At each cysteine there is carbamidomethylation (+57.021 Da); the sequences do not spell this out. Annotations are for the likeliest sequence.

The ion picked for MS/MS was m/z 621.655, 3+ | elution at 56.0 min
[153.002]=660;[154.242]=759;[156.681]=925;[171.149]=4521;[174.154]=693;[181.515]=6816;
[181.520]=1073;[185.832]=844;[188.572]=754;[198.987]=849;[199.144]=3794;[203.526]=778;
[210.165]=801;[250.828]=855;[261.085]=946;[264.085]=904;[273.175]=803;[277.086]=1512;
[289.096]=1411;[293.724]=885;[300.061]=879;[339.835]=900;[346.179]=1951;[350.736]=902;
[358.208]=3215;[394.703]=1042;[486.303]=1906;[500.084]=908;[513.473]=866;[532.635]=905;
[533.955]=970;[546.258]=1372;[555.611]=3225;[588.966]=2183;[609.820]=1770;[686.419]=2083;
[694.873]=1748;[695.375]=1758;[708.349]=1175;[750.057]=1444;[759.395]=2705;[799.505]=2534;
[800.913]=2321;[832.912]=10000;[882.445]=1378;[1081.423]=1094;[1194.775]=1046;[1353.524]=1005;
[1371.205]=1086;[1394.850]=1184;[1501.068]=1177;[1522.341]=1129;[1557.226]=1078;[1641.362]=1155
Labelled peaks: a2 = 171.149, b2 = 199.144, internal M[Oxidation]E = 277.086, internal CQ = 289.096, b3 = 346.179, y3 = 358.208, y4 = 486.303, b5 = 546.258, y14^3+ = 555.611, y10^2+ = 609.820, y6 = 686.419, y12^2+ = 694.873, y12^2+ isotope = 695.375, y13^2+ = 759.395, y7 = 799.505, y14-64^2+ = 800.913, y14^2+ = 832.912, y15^2+ = 882.445
Top candidate: VVM[Oxidation]EAVCQMLSIKPNK
Confidence: 99%
Molecular formula: C79H139N21O24S3
Share of listed intensity explained: 54%
Backbone bonds with an ion: 10 of 15
From protein: Dynein axonemal heavy chain 7 (CHLRE_05g244250v5, A0A2K3DSC5)
Residues: 2984-2999
Taxon: Chlamydomonas reinhardtii
Observed mass: 1861.943 Da
Stretches of unproven order: C7-M9, S11-I12, P14-K16

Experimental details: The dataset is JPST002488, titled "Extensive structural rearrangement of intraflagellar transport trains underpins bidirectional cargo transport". The sample under study is from Chlamydomonas reinhardtii. The sample: strain: CC-4422 (dhc1b-3, mt+); genotype: dhc1b-3 temperature-sensitive dynein-2 heavy chain mutant; material: cilia; treatment: 34 °C for 10 hours, in situ DSSO cross-linking; medium: Tris-acetate-phosphate (TAP); extract: DSSO cross-linked peptides, size exclusion chromatography fraction; fraction: SEC C4. Digestion enzyme: trypsin. Measurements were performed with Orbitrap Eclipse as the instrument.